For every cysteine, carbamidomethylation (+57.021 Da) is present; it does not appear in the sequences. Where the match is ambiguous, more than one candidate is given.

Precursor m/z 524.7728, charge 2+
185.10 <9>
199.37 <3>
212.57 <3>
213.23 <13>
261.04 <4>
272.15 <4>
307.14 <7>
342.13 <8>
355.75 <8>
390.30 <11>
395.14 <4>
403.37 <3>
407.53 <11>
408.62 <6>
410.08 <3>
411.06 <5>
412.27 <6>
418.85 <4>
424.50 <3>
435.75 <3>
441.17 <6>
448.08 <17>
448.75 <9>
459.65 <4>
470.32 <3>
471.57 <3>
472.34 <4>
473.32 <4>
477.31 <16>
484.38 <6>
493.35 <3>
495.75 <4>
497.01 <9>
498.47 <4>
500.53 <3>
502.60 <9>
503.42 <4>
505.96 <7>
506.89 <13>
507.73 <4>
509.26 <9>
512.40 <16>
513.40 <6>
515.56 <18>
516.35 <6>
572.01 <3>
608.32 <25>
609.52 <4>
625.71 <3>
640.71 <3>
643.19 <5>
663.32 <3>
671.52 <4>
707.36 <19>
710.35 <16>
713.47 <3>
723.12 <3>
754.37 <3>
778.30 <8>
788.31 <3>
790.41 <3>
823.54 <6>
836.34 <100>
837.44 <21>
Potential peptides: {"LVEVMSEGGK": "99%"}
Mass error: +3.8 ppm; Intensity explained: 42%; Bond coverage: 5 of 9; Protein: TPR-repeat-containing chaperone protein DNAJ, putative (Tb07.28B13.340, Q57WH8); Protein positions: 137-146; Organism: Trypanosoma brucei; Order not shown by the fragments: L1-V2, E7-K10
Matched peaks: 390.30 y4; 477.31 y5; 608.32 y6; 707.36 y7; 836.34 y8; 213.23 b2; 342.13 b3; 185.10 a2; 609.52 y6 M+1; 837.44 y8 M+1

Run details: The sample was prepared from Trypanosoma brucei. Conditions of this sample: material: cell lysate; treatment: affinity pull-down with TbUMSBP2 bait; extract: high-salt eluate, SDS-PAGE gel band, tryptic digest. Cleaved with trypsin. Acquired on LTQ Orbitrap with CID. The fragment scans are low resolution (about ±0.5 m/z).